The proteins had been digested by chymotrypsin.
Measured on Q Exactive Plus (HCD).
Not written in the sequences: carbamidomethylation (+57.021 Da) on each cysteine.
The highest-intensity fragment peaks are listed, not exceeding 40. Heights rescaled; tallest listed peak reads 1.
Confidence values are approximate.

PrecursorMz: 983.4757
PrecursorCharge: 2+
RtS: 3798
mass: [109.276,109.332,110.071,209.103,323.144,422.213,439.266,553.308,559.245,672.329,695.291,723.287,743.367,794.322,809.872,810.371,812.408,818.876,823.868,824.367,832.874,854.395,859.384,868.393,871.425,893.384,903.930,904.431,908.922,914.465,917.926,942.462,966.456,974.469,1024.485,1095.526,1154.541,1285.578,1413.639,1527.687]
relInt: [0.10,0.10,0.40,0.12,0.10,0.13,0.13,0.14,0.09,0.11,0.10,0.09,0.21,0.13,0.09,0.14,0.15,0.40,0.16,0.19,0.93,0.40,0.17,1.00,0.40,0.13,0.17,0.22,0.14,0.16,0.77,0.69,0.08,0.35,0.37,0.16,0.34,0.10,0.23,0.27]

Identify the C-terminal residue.
Leucine or isoleucine, L/I.

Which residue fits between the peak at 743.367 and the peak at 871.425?
The gap equals 128.058 and corresponds to glutamine (Q), which has a residue mass of 128.059.

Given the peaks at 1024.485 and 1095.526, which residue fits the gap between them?
Peak-to-peak difference 71.041; matches alanine (A), residue mass 71.037.

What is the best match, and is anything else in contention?
EASRDLAQAPDMQGGHAVL [99%]

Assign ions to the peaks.
439.266 y4 | 553.308 y6 | 812.408 y8 | 1024.485 y10 | 1095.526 y11 | 559.245 b5 | 672.329 b6 | 743.367 b7 | 871.425 b8 | 942.462 b9 | 1154.541 b11 | 1285.578 b12 | 1413.639 b13 | 1527.687 b15 | 832.874 b16++ | 868.393 b17++ | 917.926 b18++ | 854.395 b8-NH3 | 823.868 b16-H2O++ | 824.367 b16-NH3++ | 859.384 b17-H2O++ | 908.922 b18-H2O++ | 914.465 a9 | 974.469 parent-H2O++ | 209.103 int(HA) | 323.144 int(GGHA) | 110.071 imm(H)

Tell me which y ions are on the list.
y4, y6, y8, y10 and y11.